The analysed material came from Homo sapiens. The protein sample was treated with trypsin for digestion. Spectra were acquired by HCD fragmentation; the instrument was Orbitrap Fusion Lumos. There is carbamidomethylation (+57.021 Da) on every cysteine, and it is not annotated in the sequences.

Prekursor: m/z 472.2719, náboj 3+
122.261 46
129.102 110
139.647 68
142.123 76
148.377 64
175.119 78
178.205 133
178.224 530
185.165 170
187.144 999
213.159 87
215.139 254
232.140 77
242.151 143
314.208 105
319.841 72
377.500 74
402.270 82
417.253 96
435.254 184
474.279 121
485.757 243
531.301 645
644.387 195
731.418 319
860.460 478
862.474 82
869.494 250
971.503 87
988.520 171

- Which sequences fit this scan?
  1. TIVLQESIGK[GG]GR: 99%

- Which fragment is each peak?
  * 175.12 = y1
* 232.14 = y2
* 474.28 = y3
* 531.30 = y4
* 644.39 = y5
* 731.42 = y6
* 860.46 = y7
* 988.52 = y8
* 215.14 = b2
* 314.21 = b3
* 485.76 = y8-18^2
* 187.14 = a2
* 185.17 = internal IV-28
* 213.16 = internal IV
* 242.15 = internal LQ

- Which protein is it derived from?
  TGF-beta receptor type-1 (TGFBR1, P36897), residues 204 to 215.

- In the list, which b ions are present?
  b2 and b3.

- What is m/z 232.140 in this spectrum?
  The m/z 232.140 peak is y2, meaning the last 2 residues (GR), charge 1+.